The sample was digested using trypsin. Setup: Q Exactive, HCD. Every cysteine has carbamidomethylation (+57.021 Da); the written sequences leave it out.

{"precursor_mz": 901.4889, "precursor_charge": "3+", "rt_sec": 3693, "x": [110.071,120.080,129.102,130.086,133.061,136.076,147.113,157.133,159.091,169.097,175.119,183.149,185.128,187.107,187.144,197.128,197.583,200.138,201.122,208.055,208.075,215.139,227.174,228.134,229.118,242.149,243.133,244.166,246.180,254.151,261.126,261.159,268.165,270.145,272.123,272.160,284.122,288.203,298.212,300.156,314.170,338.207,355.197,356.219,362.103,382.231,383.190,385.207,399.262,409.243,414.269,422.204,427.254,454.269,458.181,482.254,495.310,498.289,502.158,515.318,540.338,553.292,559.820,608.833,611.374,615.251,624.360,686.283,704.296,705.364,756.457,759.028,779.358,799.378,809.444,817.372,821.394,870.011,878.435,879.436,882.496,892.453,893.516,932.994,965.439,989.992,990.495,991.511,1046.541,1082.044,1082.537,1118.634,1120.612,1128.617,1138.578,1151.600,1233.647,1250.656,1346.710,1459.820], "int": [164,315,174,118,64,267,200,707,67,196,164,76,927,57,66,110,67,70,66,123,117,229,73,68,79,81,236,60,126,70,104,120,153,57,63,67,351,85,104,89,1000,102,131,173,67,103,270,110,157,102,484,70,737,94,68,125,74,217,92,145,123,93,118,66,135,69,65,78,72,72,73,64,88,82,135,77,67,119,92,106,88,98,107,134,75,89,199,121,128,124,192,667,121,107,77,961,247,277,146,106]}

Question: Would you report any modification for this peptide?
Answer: No, nothing to report.

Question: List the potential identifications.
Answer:
1. AIELIAIDMDGTLLDPQHQITPAVK - 99%

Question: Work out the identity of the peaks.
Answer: 314.170 -> b3, 185.128 -> b2, 427.254 -> b4, 157.133 -> a2, 1118.634 -> y10, 414.269 -> y4, 1250.656 -> y23-H2O^2+, 1233.647 -> y11, 243.133 -> internal IE, 215.139 -> internal TL, 498.289 -> y5-NH3, 147.113 -> y1, 990.495 -> y18^2+ 13C, 169.097 -> internal PA, 1082.537 -> y20^2+ 13C, 129.102 -> y1-H2O, 356.219 -> internal IEL, 110.071 -> imm H, 268.165 -> internal PAV, 515.318 -> y5, 809.444 -> y15^2+, 611.374 -> b6, 1046.541 -> y19^2+, 246.180 -> y2, 1082.044 -> y20^2+, 540.338 -> b5, 559.820 -> y10^2+, 130.086 -> y1-NH3, 197.128 -> internal TL-H2O, 893.516 -> y8, 1459.820 -> y13, 298.212 -> internal LIA, 338.207 -> internal IEL-H2O, 409.243 -> b4-H2O, 300.156 -> internal AID, 989.992 -> y18^2+, 242.149 -> internal QI, 229.118 -> internal ID, 756.457 -> y7, 227.174 -> internal LI, 705.364 -> internal PQHQIT, 254.151 -> internal GTL-H2O, 272.160 -> internal GTL, 187.144 -> internal TL-CO, 201.122 -> internal ID-CO, 270.145 -> internal TPA

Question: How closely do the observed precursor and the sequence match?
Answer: Theoretical m/z = 901.4860, thus error = +3.3 ppm.

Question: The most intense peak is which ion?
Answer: That's b3 at m/z 314.170, in other words the first 3 residues (AIE), charge 1+.

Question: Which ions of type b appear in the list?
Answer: b2, b3, b4, b5 and b6.